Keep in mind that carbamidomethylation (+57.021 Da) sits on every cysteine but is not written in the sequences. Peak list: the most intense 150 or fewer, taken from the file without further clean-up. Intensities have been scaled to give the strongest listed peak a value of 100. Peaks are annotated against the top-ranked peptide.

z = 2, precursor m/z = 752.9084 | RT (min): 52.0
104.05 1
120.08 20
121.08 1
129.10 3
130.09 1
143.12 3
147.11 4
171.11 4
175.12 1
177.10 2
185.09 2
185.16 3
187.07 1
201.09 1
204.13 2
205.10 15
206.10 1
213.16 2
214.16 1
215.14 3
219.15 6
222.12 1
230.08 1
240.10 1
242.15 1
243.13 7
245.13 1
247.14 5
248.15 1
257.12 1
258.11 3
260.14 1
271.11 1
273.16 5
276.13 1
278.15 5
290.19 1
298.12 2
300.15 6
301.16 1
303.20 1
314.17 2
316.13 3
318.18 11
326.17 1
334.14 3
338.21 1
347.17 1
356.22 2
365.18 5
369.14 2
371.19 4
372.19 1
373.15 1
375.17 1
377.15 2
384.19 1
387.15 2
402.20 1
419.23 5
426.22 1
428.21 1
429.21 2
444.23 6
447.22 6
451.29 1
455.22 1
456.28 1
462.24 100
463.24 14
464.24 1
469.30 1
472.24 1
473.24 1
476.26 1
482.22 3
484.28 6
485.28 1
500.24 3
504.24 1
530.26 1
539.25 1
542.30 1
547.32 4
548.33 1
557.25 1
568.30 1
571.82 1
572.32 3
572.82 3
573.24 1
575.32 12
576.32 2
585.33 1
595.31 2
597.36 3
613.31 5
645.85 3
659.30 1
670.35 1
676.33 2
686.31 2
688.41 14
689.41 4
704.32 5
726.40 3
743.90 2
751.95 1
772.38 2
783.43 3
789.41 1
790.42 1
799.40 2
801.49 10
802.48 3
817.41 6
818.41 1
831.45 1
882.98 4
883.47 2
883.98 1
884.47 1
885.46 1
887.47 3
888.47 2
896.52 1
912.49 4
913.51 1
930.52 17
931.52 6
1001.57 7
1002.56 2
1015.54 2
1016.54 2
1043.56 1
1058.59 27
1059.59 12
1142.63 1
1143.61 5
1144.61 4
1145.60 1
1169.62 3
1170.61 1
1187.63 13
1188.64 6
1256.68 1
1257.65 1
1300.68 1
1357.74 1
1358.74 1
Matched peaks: y1 +K 147.11, y2 +M 278.15, y3 +S 365.18, y4 +P 462.24, y5 +I 575.32, y6 +L 688.41, y7 +I 801.49, y9 +AE 1001.57, y10 +G 1058.59, y11 +E 1187.63, y13 +GL 1357.74, b2 +FG 205.10, b3 +L 318.18, b4 +E 447.22, b5 +G 504.24, b7 +AE 704.32, b8 +I 817.41, y1-H2O 129.10, y1-NH3 130.09, y3-H2O 347.17, y4-H2O 444.23, y8-NH3 913.51, y11-H2O 1169.62, b4-H2O 429.21, b7-H2O 686.31, b8-H2O 799.40, b9-H2O 912.49, a2 177.10, a3 290.19, a4 419.23, a7 676.33, a8 789.41, precursor-H2O(2+) 743.90, int(GL-CO) 143.12, int(GL) 171.11, int(PS) 185.09, int(EG) 187.07, int(AE) 201.09, int(LE-CO) 215.14, int(EGA-H2O) 240.10, int(LE) 243.13, int(EGA) 258.11, int(PSM-H2O) 298.12, int(GLE) 300.15, int(AEI) 314.17, int(PSM) 316.13, int(EIL-H2O) 338.21, int(EIL) 356.22, int(LEGA) 371.19, int(EILI) 469.30, Imm-M 104.05, Imm-F 120.08, Imm-F M+1 121.08, b2 M+1 206.10, int(GLE) M+1 301.16, int(LEGA) M+1 372.19, y4 M+1 463.24, y5 M+1 576.32, y6 M+1 689.41, a8 M+1 790.42, b8 M+1 818.41, y9 M+1 1002.56, y10 M+1 1059.59, y11 M+1 1188.64, y13 M+1 1358.74
Candidate sequences:
1. FGLEGAEILIPSMK, 99%
PTMs: none
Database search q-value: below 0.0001
From protein: 2-oxoglutarate dehydrogenase complex component E1 (NEZAVI_LOCUS188, A0A9P0DYT7)
Residues: 296-309
Species: Nezara viridula

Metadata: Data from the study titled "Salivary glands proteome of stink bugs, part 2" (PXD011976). The sample material stems from Nezara viridula. Sample details: material: salivary glands; sex and stage: mature female; extract: soluble protein extract, trypsin digest. Proteolysis was carried out with trypsin. Which instrument? Q Exactive Plus.